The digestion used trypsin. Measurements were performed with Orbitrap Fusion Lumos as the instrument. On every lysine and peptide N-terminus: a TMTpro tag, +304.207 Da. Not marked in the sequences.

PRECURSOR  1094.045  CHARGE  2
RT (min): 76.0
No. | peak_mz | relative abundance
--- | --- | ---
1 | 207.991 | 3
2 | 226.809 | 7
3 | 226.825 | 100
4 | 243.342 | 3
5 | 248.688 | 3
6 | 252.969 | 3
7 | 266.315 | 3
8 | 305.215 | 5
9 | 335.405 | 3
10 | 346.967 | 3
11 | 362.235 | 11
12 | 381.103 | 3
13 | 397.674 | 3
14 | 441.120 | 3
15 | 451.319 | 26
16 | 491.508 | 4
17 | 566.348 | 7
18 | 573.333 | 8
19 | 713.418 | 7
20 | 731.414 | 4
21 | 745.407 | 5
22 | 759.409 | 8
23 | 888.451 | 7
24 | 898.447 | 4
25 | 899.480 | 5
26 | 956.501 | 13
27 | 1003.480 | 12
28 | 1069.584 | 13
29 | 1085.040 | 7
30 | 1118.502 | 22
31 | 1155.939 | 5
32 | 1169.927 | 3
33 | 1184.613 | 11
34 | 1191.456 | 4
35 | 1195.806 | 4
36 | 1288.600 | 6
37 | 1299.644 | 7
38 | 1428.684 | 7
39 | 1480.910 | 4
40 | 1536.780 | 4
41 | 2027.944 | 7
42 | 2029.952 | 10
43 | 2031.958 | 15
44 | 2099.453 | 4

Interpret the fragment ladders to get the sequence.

Precursor: m/z 1094.045; charge: 2+; neutral mass: 2186.075 Da.

Reading from the C-terminal end, the y series starts at water plus a proton (19.018):
y1 451.319: +432.301 = K(+304.21)
y2 566.348: +115.029 = D
y3 713.418: +147.070 = F
y ion 899.480: +186.062 = a gap that may be W, or A + D, or E + G (this step gives no order)
y ion 956.501: +57.021 = G
y ion 1069.584: +113.083 = L/I
y ion 1184.613: +115.029 = D
y ion 1299.644: +115.031 = D
y ion 1428.684: +129.040 = E
From the final y ion to the full peptide (MH+): 758.40 = unidentified residues

b ions in order from the N-terminus, measured from a proton (1.007):
b1 362.235: +361.228 = G with the terminal +304.21
b3 573.333: +211.098 = a gap that may be N + P (this step gives no order)
b4 759.409: +186.076 = W
b5 888.451: +129.042 = E
b6 1003.480: +115.029 = D
b7 1118.502: +115.022 = D
b9 1288.600: +170.098 = a gap that may be A + V, or G + L/I (this step gives no order)

So far the sequence reads G<gap 211.098>WEDDLG<gap 186.062>FDK, with masses in place of the unread parts. L is written for L/I.

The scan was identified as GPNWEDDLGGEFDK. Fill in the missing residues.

PN weighs 211.096, for the gap of 211.098.
GE weighs 186.064, for the gap of 186.062.
Total: 2186.078 Da calculated, 2186.075 Da from the precursor.

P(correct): 99%
Peak identities:
305.215 intact tag
362.235 b1
451.319 y1
566.348 y2
573.333 b3
713.418 y3
731.414 a4
759.409 b4
888.451 b5
899.480 y5
956.501 y6
1003.480 b6
1069.584 y7
1085.040 prec-H2O++
1118.502 b7
1184.613 y8
1288.600 b9
1299.644 y9
1428.684 y10